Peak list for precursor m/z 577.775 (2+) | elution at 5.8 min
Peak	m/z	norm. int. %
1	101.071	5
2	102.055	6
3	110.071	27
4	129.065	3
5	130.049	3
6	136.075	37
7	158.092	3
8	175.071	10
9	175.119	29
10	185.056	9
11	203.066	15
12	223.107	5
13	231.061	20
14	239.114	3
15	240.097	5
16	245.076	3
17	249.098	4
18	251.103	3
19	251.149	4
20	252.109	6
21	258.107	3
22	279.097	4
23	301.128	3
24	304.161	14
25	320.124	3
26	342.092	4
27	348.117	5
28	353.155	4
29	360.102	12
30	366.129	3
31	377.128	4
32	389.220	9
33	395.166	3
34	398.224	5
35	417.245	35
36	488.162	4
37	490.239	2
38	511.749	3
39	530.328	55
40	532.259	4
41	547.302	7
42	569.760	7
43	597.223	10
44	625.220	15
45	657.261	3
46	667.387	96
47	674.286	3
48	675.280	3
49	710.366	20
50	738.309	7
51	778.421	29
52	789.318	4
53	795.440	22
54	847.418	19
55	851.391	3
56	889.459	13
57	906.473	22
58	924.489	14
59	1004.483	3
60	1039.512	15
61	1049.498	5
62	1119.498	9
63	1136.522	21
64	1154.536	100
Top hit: DDEQHLLER, probability 0.99
Mods: none
Calculated mass: 1153.5364 Da
Intensity explained: 72%
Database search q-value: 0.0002
Neutral mass: 1153.535 Da
Order not shown by the fragments: none
Fragment assignments:
1154.536,precursor
667.387,y_5
530.328,y_4
417.245,y_3
778.421,y_6-NH3
175.119,y_1
110.071,Imm-H
906.473,y_7-H2O
795.440,y_6
231.061,b_2
1039.512,y_8
203.066,a_2
625.220,b_5
304.161,y_2
924.489,y_7
360.102,b_3
597.223,a_5
389.220,y_6-H2O++
738.309,b_6
102.055,Imm-E
101.071,Imm-Q
240.097,internal EQ-H2O
398.224,y_6++
251.149,internal HL
342.092,b_3-H2O
488.162,b_4
851.391,b_7
158.092,y_1-NH3
395.166,internal EQH
511.749,y_8-NH3++
245.076,internal DE
258.107,internal EQ

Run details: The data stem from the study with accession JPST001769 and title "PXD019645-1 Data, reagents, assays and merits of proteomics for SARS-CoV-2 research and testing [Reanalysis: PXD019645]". Peptides were generated by digestion with trypsin. The experiment used Orbitrap Fusion Lumos as its mass spectrometer.